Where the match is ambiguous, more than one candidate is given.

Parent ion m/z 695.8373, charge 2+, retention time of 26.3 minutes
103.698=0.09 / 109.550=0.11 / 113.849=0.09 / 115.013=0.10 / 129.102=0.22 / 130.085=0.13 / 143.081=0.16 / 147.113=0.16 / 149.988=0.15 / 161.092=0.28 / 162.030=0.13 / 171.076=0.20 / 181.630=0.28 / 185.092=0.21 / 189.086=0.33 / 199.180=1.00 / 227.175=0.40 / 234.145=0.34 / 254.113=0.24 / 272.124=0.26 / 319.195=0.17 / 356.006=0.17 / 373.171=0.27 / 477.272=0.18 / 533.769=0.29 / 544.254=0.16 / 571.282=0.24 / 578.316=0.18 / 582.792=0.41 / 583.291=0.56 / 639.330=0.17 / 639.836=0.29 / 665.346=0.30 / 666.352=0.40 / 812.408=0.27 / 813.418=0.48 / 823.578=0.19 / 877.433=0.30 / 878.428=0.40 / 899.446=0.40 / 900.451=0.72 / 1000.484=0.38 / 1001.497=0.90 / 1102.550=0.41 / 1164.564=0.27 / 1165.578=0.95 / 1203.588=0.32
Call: TSTTTSFSTSATAK (99%)
Modifications: none
Elemental formula: C57H95N15O25
Calculated monoisotopic mass: 1389.6624 Da
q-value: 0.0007
Precursor neutral mass: 1389.660 Da
Ion assignments: 147.113: y(1) | 319.195: y(3) | 477.272: y(5) | 578.316: y(6) | 665.346: y(7) | 812.408: y(8) | 899.446: y(9) | 1000.484: y(10) | 189.086: b(2) | 129.102: y(1)-H2O | 130.085: y(1)-NH3 | 171.076: b(2)-H2O | 272.124: b(3)-H2O | 373.171: b(4)-H2O | 161.092: a(2)

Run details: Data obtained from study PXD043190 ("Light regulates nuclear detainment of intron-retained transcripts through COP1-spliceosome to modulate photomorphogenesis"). The sample is from Arabidopsis thaliana. Recorded for this sample: genotype: DCS3 overexpression (HA tag); treatment: immunoprecipitation bait DCS3 (HA tag). Enzyme: trypsin. Fragment spectra were generated by HCD and measured on Orbitrap Fusion.